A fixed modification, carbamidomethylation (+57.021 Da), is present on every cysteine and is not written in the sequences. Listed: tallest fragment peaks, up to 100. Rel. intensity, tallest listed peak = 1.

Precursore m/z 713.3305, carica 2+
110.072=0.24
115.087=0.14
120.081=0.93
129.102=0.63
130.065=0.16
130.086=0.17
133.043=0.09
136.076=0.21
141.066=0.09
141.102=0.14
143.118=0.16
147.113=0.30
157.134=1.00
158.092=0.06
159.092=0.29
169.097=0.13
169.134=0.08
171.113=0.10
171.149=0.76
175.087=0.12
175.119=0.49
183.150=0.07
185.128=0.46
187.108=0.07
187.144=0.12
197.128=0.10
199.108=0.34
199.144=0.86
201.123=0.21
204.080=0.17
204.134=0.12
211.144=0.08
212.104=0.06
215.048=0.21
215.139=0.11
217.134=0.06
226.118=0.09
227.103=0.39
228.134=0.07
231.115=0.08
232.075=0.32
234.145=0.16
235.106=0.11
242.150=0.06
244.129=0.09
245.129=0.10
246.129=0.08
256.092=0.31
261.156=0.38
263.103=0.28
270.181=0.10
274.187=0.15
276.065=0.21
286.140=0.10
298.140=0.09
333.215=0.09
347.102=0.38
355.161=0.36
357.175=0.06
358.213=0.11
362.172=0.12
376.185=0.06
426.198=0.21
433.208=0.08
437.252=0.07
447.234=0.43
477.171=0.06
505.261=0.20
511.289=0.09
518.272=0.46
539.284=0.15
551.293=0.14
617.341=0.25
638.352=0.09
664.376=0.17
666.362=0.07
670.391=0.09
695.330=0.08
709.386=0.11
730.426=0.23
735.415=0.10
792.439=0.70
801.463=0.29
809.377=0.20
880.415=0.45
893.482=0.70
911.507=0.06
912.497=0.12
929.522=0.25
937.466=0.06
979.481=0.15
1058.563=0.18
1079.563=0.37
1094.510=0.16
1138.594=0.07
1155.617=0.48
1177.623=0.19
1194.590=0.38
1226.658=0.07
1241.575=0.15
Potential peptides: {"ACDWTGALNYVR": "99%"}
PTMs: only the fixed ones | Elemental formula: C62H92N18O19S | Theoretical neutral mass: 1424.6507 Da | Mass error: -3.0 ppm | Explained intensity: 22% | Observed mass: 1424.646 Da | Residues the ladder does not order: A1-C2
Peak assignments: 175.119 -> y1 | 274.187 -> y2 | 437.252 -> y3 | 551.293 -> y4 | 664.376 -> y5 | 735.415 -> y6 | 792.439 -> y7 | 893.482 -> y8 | 1079.563 -> y9 | 1194.590 -> y10 | 232.075 -> b2 | 347.102 -> b3 | 158.092 -> y1-NH3 | 204.080 -> a2 | 242.150 -> internal GAL | 133.043 -> imm C(cam) | 136.076 -> imm Y | 159.092 -> imm W

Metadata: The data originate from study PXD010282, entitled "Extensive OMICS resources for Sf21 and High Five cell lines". The study covers Spodoptera frugiperda and Trichoplusia ni. Sample details: strain: Sf21; material: cells; extract: tryptic peptides, high pH reversed-phase prefractionated; method: MaxQuant Andromeda peak list, HCD FTMS. For digestion, trypsin was used. Fragments with a clear isotope pattern were recalculated as singly charged ions.